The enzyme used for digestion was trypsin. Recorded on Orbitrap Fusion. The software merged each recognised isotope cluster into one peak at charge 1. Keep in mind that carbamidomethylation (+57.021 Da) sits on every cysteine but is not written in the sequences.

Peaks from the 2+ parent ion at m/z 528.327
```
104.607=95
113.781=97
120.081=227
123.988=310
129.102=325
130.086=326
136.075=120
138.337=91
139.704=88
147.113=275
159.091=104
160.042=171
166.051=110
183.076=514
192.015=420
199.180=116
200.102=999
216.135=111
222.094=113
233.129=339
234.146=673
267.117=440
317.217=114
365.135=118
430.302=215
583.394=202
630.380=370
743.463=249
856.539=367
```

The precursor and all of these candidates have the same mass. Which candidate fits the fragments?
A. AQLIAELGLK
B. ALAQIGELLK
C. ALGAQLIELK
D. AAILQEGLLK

Answer: A
b and y ion matches: 7 for A, 1 for B, 2 for C and 2 for D.

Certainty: secure, 99%
Marked peaks: 147.113 -> y1, 317.217 -> y3, 430.302 -> y4, 630.380 -> y6, 743.463 -> y7, 856.539 -> y8, 200.102 -> b2, 129.102 -> y1-H2O, 130.086 -> y1-NH3, 183.076 -> b2-NH3